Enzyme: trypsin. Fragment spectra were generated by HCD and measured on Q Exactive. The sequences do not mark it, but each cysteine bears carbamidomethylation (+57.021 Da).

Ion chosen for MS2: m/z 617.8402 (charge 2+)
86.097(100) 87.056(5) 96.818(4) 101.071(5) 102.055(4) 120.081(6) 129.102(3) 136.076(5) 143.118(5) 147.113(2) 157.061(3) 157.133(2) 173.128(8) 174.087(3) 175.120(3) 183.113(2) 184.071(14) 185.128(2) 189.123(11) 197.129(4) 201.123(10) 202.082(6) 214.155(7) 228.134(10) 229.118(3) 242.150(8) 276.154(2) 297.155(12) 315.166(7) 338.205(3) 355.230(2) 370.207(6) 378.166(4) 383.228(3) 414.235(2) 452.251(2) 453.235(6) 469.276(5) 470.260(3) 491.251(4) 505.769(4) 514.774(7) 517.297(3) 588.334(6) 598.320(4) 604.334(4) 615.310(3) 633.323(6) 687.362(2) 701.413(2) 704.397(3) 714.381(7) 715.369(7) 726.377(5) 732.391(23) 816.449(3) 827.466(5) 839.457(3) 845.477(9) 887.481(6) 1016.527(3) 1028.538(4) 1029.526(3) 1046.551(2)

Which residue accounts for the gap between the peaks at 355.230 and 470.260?
The difference is 115.030, which corresponds to aspartate (D), residue mass 115.027.

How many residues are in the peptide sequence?
11 residues long.

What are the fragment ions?
189.123 -> y2 | 276.154 -> y3 | 242.150 -> b2 | 355.230 -> b3 | 470.260 -> b4 | 633.323 -> b5 | 732.391 -> b6 | 845.477 -> b7 | 1046.551 -> b9 | 338.205 -> b3-17 | 452.251 -> b4-18 | 453.235 -> b4-17 | 615.310 -> b5-18 | 714.381 -> b6-18 | 715.369 -> b6-17 | 827.466 -> b7-18 | 1028.538 -> b9-18 | 1029.526 -> b9-17 | 101.071 -> a1 | 214.155 -> a2 | 704.397 -> a6 | 173.128 -> internal SL-28 | 174.087 -> internal NS-28 | 183.113 -> internal SL-18 | 184.071 -> internal NS-18 | 201.123 -> internal SL | 202.082 -> internal NS | 228.134 -> internal IN | 229.118 -> internal LD | 297.155 -> internal INS-18 | 315.166 -> internal INS | 378.166 -> internal DYV | 414.235 -> internal VINS | 491.251 -> internal LDYV | 86.097 -> imm(L/I) | 87.056 -> imm(N) | 136.076 -> imm(Y)

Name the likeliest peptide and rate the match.
QLLDYVINSLG
ID confidence: 99%
Runners-up: n/a

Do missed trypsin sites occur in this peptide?
Zero missed sites.